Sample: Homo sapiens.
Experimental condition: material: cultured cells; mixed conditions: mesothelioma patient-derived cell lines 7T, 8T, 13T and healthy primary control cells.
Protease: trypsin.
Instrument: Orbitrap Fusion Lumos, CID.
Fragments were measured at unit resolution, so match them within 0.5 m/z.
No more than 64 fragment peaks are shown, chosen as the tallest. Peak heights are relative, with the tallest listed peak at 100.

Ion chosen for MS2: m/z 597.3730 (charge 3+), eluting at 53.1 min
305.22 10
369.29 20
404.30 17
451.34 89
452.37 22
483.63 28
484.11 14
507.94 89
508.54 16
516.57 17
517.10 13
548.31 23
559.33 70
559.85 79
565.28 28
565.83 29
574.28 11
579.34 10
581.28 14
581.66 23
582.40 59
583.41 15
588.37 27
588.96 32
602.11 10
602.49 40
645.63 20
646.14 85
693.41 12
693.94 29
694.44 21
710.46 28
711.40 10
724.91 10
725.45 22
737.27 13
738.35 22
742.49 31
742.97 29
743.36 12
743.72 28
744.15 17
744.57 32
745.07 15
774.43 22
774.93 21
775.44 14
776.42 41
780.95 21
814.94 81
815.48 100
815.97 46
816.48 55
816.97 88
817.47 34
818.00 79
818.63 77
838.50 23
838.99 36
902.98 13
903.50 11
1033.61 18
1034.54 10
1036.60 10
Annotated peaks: y1 (451.34); y3++ (507.94); y4++ (565.83); y7++ (693.94); b1 (404.30); b3 (574.28); b5 (776.42); y1 M+1 (452.37)
ID: [+304.2071]-VAVSDMK[+304.2071]K[+304.2071] (highly likely)
Modified residues: a TMTpro tag on the N-terminus, a TMTpro tag on K7 and a TMTpro tag on K8
Molecular formula: C61[13C]21H143N13[15N]6O21S
Theoretical neutral mass: 1789.0953 Da
Error: +1.0 ppm
Backbone bonds with an ion: 5 of 7
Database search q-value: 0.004
Protein: Cytoplasmic aconitate hydratase (ACO1, P21399)
Position in protein: 380-387
Taxon: Homo sapiens
Neutral mass: 1789.097 Da